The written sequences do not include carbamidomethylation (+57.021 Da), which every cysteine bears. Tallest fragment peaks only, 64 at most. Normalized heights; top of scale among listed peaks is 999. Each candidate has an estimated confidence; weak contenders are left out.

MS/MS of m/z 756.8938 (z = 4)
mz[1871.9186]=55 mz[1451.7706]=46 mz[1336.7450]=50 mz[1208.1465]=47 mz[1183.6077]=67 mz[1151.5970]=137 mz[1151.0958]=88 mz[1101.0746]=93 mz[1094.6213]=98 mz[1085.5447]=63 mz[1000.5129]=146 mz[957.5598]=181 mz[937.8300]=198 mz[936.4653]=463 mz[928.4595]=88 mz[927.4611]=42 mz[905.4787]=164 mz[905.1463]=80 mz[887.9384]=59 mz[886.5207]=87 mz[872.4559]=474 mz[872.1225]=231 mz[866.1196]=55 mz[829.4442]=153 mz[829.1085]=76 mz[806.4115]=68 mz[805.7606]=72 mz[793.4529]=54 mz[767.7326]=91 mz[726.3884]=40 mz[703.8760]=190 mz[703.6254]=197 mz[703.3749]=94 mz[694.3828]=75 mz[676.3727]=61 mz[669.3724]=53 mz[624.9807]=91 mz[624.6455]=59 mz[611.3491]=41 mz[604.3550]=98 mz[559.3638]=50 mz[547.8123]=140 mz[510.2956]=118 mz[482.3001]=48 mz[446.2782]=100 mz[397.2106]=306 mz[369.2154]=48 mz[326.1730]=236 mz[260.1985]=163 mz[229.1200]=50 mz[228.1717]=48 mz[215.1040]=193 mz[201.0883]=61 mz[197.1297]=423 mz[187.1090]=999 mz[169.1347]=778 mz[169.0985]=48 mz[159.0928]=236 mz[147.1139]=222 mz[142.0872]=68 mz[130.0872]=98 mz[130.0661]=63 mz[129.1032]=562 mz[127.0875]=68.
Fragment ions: y1 147.1139, y2 260.1985, y3 446.2782, y4 559.3638, y7 886.5207, y8 957.5598, y9 1094.6213, y9^2 547.8123, y10^2 604.3550, y11 1336.7450, y12 1451.7706, y12^2 726.3884, y13^2 806.4115, y14^2 887.9384, y15 1871.9186, y15^2 936.4653, y15^3 624.6455, y16^2 1000.5129, y19^2 1151.0958, y19^3 767.7326, y21^3 829.1085, y22^3 872.1225, y23^3 905.1463, y24^4 703.3749, b2 215.1040, y1-H2O 129.1032, y1-NH3 130.0872, y15-H2O^2 927.4611, a2 187.1090, internal VP-CO 169.1347, internal VP 197.1297, internal EA 201.0883, internal VK 228.1717, internal VE 229.1200, internal PVE 326.1730, internal PVEA 397.2106, internal PVEAL 510.2956, W immonium 159.0928, y15^3 13C 624.9807, y24^4 13C 703.6254, y24^4 13C2 703.8760, y21^3 13C 829.4442, y22^3 13C 872.4559, y23^3 13C 905.4787, y19^2 13C 1151.5970
Suggested sequence: DVPVEALTTVKPYCN[+0.9840]EIHAQAQLWLK
Posterior probability: 0.98
PTMs: deamidation on N15
Precursor mass error: +1.1 ppm
Intensity explained: 86%
Cleavages seen: 19 of 25
Residues the ladder does not order: D1-V2, A6-L7, T8-V10, Q20-Q22

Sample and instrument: Digest: trypsin. Peptides were fragmented with HCD and the spectra were recorded on Orbitrap Exploris 480.